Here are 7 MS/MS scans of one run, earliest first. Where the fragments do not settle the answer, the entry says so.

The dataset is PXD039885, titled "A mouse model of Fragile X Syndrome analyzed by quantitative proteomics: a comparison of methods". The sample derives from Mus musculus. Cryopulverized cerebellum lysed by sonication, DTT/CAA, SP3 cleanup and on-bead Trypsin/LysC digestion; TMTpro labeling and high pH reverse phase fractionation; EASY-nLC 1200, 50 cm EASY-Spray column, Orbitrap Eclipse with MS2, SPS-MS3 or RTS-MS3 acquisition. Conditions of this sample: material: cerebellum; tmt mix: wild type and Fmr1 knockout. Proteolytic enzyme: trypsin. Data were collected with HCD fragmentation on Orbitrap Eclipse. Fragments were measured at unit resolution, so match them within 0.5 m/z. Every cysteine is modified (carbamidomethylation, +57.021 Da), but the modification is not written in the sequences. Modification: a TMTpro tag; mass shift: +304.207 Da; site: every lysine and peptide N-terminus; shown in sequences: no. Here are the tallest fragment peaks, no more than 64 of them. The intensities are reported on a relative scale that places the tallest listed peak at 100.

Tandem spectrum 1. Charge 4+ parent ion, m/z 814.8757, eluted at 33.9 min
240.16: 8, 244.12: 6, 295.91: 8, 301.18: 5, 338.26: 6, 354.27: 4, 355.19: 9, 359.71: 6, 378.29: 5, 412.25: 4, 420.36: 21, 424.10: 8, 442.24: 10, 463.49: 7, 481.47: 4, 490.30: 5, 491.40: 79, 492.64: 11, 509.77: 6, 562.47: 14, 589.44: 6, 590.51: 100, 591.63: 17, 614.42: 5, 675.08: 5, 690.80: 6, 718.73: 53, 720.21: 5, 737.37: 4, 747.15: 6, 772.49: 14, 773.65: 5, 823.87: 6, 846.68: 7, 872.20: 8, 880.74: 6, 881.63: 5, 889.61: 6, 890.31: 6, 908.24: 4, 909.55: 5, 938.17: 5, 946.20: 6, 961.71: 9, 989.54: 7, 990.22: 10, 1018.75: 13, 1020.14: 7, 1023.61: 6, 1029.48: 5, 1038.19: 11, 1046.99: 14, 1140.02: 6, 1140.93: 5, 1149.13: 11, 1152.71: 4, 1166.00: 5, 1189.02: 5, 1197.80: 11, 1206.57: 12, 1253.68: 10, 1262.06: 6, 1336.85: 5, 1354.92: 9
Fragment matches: 442.24 = y4 | 614.42 = y6 | 772.49 = y8 | 909.55 = y9 | 1023.61 = y10 | 1152.71 = y11 | 1253.68 = y12 | 1354.92 = y13 | 889.61 = y17^2 | 946.20 = y18^2 | 989.54 = y19^2 | 420.36 = b1 | 491.40 = b2 | 590.51 = b3 | 295.91 = b3^2 | 718.73 = b4 | 846.68 = b5 | 961.71 = b6 | 1018.75 = b7 | 463.49 = a2 | 562.47 = a3 | 591.63 = b3 13C | 773.65 = y8 13C
Plausible peptides: {"DAVQQDGFNSLNTAHTTENHGTGN[Deamidated]HSAQ": "fair", "DAVQQDGFNSLNTAHTTENHGTGNHSAQ[Deamidated]": "speculative"}
Localization is not certain.
Protein match: Serine/threonine-protein phosphatase 2B catalytic subunit beta isoform (Ppp3cb, P48453)
Residues: 498-525
Observed mass: 3255.474 Da

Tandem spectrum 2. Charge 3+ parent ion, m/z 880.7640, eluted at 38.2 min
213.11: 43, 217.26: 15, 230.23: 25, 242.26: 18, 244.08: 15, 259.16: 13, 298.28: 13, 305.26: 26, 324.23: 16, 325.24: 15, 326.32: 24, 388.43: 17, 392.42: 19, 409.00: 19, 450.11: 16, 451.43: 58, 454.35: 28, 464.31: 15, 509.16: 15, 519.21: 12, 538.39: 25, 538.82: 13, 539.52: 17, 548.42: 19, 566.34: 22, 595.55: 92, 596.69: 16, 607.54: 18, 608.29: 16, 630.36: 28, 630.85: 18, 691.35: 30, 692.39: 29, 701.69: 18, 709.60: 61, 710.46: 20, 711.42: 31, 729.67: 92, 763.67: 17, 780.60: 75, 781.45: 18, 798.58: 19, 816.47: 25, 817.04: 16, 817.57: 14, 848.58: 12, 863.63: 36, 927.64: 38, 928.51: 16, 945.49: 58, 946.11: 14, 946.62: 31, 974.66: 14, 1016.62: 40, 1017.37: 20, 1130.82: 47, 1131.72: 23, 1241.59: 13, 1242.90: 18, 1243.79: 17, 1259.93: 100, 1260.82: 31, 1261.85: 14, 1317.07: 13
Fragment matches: 451.43 = y1 | 595.55 = y3 | 298.28 = y3^2 | 709.60 = y4 | 780.60 = y5 | 927.64 = y6 | 392.42 = b1 | 566.34 = b3 | 729.67 = b4 | 816.47 = b5 | 945.49 = b6 | 1016.62 = b7 | 1130.82 = b8 | 1259.93 = b9 | 630.36 = b9^2 | 548.42 = b3-H2O | 711.42 = b4-H2O | 798.58 = b5-H2O | 538.39 = y2 or a3 | 596.69 = y3 13C | 710.46 = y4 13C | 781.45 = y5 13C | 928.51 = y6 13C | 1131.72 = b8 13C | 1260.82 = b9 13C
Plausible peptides: {"SSSYSEANEPDLQM[Oxidation]ANGSK isolated at M+1": "firm"}
Protein match: Disabled homolog 2-interacting protein (Dab2ip, Q3UHC7)
Residues: 726-744
Observed mass: 2639.270 Da (M+1 peak)

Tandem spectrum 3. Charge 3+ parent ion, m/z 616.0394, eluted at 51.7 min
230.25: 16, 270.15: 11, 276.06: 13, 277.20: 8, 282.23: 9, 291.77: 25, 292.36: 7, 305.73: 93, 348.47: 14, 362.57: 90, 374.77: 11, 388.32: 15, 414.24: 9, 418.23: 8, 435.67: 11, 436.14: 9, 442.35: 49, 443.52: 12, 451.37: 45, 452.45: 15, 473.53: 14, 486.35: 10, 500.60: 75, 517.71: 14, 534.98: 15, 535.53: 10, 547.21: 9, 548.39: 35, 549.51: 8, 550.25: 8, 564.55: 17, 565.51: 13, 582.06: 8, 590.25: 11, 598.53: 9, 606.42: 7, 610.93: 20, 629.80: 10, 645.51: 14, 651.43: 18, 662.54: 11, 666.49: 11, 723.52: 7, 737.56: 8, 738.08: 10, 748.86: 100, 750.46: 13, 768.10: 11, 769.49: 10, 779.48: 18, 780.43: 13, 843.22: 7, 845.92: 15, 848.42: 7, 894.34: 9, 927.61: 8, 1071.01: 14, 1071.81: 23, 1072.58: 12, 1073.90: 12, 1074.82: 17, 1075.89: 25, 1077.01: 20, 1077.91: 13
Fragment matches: 451.37 = y1 | 564.55 = y2 | 651.43 = y3 | 748.86 = y4 | 442.35 = b1 | 305.73 = b3^2 | 723.52 = b4 | 362.57 = b4^2 | 436.14 = b5^2 | 500.60 = b6^2 | 550.25 = b7^2 | 598.53 = b8^2 | 443.52 = b1 13C | 452.45 = y1 13C
Plausible peptides: {"HPALFEVPSLK": "firm"}
Error: -2.5 ppm
Protein match: Nuclear receptor-binding protein (Nrbp1, Q99J45)
Residues: 324-334
Observed mass: 1845.096 Da

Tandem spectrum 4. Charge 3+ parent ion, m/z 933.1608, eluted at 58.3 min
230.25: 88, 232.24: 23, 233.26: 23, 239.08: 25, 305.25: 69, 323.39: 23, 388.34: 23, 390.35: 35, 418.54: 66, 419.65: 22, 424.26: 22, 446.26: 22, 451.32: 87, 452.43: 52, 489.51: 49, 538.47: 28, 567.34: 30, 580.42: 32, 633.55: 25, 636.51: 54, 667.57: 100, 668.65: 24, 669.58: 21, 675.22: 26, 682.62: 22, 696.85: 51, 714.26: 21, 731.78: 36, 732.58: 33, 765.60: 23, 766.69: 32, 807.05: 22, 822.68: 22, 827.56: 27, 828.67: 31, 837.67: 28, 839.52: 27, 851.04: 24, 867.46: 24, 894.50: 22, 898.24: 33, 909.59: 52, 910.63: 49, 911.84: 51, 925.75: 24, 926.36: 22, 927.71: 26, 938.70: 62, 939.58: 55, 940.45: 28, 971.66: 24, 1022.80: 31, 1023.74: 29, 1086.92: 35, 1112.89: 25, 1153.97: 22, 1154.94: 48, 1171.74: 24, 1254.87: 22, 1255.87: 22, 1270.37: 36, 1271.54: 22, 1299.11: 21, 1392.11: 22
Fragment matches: 451.32 = y1 | 580.42 = y2 | 667.57 = y3 | 766.69 = y4 | 837.67 = y5 | 938.70 = y6 | 418.54 = b1 | 489.51 = b2 | 636.51 = b3 | 822.68 = b5 | 909.59 = b6 | 1022.80 = b7 | 1254.87 = b9 | 696.85 = b10^2 | 390.35 = a1 | 1153.97 = b8 or y18^2 | 419.65 = b1 13C | 668.65 = y3 13C
Plausible peptides: {"LAFGESLMTHAM[Oxidation]TFTAVSEK isolated at M+2": "firm"}
Protein match: Bleomycin hydrolase (Blmh, Q8R016)
Residues: 363-382
Observed mass: 2796.461 Da (M+2 peak)

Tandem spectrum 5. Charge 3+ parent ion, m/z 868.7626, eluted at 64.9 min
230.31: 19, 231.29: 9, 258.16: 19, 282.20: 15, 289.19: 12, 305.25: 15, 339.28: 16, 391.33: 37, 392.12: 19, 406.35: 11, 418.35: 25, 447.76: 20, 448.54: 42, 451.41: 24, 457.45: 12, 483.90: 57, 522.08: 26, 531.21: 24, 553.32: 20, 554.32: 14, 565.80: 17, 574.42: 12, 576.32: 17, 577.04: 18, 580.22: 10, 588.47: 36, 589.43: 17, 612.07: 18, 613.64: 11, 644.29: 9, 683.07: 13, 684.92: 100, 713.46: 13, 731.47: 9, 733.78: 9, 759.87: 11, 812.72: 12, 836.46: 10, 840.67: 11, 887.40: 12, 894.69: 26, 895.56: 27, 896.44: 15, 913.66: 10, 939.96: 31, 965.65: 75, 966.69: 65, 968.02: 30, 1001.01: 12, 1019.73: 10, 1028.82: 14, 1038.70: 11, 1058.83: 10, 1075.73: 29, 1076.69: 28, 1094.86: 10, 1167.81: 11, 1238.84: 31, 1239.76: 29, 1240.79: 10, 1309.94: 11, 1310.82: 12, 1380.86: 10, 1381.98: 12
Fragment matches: 289.19 = y2 | 418.35 = y3 | 588.47 = y5 | 1075.73 = y10 | 1238.84 = y11 | 1380.86 = y13 | 406.35 = b1 | 553.32 = b2 | 391.33 = b4^2 | 894.69 = b5 | 965.65 = b6 | 683.07 = b10^2 | 589.43 = y5 13C | 1239.76 = y11 13C
Plausible peptides: {"TFMPIAWAAAYGNNSDGIENR isolated at M+2": "firm"}
Protein match: Zinc finger X-chromosomal protein (Zfx, P17012)
Residues: 348-368
Observed mass: 2603.266 Da (M+2 peak)

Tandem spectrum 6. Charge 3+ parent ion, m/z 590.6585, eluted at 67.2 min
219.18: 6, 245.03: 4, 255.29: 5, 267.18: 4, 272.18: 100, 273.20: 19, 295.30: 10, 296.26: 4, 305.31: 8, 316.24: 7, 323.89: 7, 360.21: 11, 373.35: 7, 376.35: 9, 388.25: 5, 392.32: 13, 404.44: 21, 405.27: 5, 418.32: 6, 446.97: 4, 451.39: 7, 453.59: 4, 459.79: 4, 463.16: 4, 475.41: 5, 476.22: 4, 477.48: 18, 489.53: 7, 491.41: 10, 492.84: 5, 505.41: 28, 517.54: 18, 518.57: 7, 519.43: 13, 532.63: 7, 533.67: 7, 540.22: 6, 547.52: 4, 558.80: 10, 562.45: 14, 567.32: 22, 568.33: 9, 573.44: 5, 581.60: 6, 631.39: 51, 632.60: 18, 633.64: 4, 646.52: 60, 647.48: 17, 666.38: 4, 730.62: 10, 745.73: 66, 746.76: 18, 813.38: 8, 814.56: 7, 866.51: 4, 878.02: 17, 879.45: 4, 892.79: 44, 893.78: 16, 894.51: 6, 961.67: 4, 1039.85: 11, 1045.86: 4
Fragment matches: 272.18 = y2 | 631.39 = y5 | 730.62 = y6 | 562.45 = y9^2 | 404.44 = b1 | 517.54 = b2 | 646.52 = b3 | 745.73 = b4 | 892.79 = b5 | 1039.85 = b6 | 255.29 = y2-NH3 | 376.35 = a1 | 489.53 = a2 | 405.27 = b1 13C | 518.57 = b2 13C | 647.48 = b3 13C | 746.76 = b4 13C | 893.78 = b5 13C
Plausible peptides: {"VLEVFFVPM[Oxidation]DPR isolated at M+1": "firm"}
Protein match: Ubiquitin carboxyl-terminal hydrolase 11 (Usp11, Q99K46)
Residues: 443-454
Observed mass: 1768.954 Da (M+1 peak)

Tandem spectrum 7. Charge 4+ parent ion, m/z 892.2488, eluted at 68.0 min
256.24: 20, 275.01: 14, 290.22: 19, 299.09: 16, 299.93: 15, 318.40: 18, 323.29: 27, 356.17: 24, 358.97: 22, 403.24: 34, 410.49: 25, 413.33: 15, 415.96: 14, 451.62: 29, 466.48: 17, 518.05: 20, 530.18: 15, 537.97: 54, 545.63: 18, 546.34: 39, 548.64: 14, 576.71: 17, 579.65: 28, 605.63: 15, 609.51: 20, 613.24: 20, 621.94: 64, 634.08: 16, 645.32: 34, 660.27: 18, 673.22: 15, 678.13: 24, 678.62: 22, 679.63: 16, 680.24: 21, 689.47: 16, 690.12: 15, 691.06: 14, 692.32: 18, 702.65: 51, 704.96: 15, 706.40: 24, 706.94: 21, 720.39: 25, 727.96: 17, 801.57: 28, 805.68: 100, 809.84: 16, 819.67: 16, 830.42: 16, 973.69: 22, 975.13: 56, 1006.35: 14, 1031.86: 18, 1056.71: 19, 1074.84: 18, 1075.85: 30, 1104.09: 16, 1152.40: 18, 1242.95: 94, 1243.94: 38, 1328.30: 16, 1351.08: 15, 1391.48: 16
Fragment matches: 451.62 = y1 | 579.65 = y3 | 805.68 = y5 | 1242.95 = y9 | 621.94 = y9^2 | 546.34 = b3 | 645.32 = b4 | 702.65 = b5 | 801.57 = b6 | 1074.84 = b9 | 537.97 = b9^2 | 1056.71 = b9-H2O | 973.69 = b8 or y6-H2O | 1243.94 = y9 13C
Plausible peptides: {"GLAVGVGDTPGYLLPPQLNGVPGPWPEGAK isolated at M+1": "fair", "GLAVGVGDTPGYLLPPQLN[Deamidated]GVPGPWPEGAK": "speculative"}
A deamidated peptide is hard to tell from a heavier isotope of the unmodified one.
Protein match: FHF complex subunit HOOK-interacting protein 1B (Fhip1b, Q3U2I3)
Residues: 618-647
Observed mass: 3564.966 Da (M+1 peak)